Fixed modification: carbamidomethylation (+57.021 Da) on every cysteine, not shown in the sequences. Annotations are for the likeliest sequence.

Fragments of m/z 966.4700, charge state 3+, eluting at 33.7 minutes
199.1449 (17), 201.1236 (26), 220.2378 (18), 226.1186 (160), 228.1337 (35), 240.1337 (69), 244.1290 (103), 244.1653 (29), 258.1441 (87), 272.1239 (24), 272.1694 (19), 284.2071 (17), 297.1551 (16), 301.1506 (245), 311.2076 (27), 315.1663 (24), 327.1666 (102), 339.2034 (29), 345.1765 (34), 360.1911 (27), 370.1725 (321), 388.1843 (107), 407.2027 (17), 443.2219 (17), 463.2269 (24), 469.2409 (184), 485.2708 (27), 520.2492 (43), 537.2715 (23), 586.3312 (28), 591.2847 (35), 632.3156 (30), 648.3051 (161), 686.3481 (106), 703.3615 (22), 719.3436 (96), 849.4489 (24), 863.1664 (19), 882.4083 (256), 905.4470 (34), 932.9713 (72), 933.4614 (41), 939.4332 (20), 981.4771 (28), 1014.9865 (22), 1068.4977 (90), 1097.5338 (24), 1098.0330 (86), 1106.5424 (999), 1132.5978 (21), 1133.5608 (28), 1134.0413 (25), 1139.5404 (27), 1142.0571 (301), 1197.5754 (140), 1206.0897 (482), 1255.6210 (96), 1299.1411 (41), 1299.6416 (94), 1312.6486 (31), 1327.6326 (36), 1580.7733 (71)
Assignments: 463.2269 (y(5)) | 520.2492 (y(6) +G) | 591.2847 (y(7) +A) | 648.3051 (y(8) +G) | 719.3436 (y(9) +A) | 882.4083 (y(10) +Y) | 981.4771 (y(11) +V) | 1068.4977 (y(12) +S) | 1139.5404 (y(13) +A) | 1580.7733 (y(18)) | 932.9713 (y(21)^2+ +GAR) | 1106.5424 (y(24)^2+ +PSY) | 1142.0571 (y(25)^2+ +A) | 1206.0897 (y(26)^2+ +Q) | 1255.6210 (y(27)^2+ +V) | 1299.1411 (y(28)^2+ +S) | 244.1290 (b(2) +(+43.01)-SL) | 301.1506 (b(3) +G) | 388.1843 (b(4) +S) | 686.3481 (b(7) +VQA) | 1097.5338 (y(24)-H2O^2+) | 1098.0330 (y(24)-NH3^2+) | 1197.5754 (y(26)-NH3^2+) | 226.1186 (b(2)-H2O) | 370.1725 (b(4)-H2O) | 469.2409 (b(5)-H2O) | 1299.6416 (b(13)-H2O) | 360.1911 (a(4)) | 228.1337 (internal VQ) | 240.1337 (internal LGS-H2O) | 258.1441 (internal LGS) | 297.1551 (internal QAP) | 315.1663 (internal SVQ) | 345.1765 (internal VSSA) | 632.3156 (internal PSYGAR)
Interpretation: (+43.01)-SLGSVQAPSYGARPVSSAASVYAGAGGSGSR (90%)
Elemental formula: C121H193N39O44
Theoretical neutral mass: 2896.4064 Da
Mass error: -6.3 ppm
From protein: Keratin, type I cytoskeletal 18 (KRT18, P05783)
Residues: 15-45
Observed mass: 2896.388 Da
Order not fixed by the main ion series: S1-L2, P8-Y10, G11-R13, P14-A18, G27-R31

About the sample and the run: Origin (species): Homo sapiens. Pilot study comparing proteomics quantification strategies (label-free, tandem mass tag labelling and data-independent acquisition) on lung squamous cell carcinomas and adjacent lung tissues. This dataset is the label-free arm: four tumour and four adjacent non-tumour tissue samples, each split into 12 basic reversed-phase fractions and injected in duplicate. Digestion of the proteins employed trypsin. Fragmentation = HCD.